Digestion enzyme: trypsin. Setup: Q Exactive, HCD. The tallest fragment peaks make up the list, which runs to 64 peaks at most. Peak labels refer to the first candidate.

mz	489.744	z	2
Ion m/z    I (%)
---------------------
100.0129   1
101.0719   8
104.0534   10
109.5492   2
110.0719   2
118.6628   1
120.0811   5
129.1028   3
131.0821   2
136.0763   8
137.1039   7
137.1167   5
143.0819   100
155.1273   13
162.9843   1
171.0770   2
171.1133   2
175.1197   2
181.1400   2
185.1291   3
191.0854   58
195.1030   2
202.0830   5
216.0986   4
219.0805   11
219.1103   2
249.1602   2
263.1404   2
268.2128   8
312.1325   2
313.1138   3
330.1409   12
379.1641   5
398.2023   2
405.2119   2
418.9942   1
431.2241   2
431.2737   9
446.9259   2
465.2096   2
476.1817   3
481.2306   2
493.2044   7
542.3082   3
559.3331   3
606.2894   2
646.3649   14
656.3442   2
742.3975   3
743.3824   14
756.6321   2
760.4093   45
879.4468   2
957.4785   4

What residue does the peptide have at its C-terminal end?
That is lysine (K).

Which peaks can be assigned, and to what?
mz,ion
101.0719,imm Q
104.0534,imm M
136.0763,imm Y
137.1167,y1-18
155.1273,y1
191.0854,a2
202.0830,NS internal
216.0986,SQ internal
219.0805,b2
268.2128,y2
312.1325,NSQ-18 internal
330.1409,NSQ internal
379.1641,SQY internal
405.2119,QYL internal
431.2737,y3
481.2306,precursor-17^2
493.2044,NSQY internal
542.3082,y4-17
559.3331,y4
646.3649,y5
742.3975,y6-18
743.3824,y6-17
760.4093,y6

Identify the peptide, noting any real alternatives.
  SMNSQYLK(+8) (99%)

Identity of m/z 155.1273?
The peak at m/z 155.1273 is the ion y1, which here means the last residue (K), charge 1+.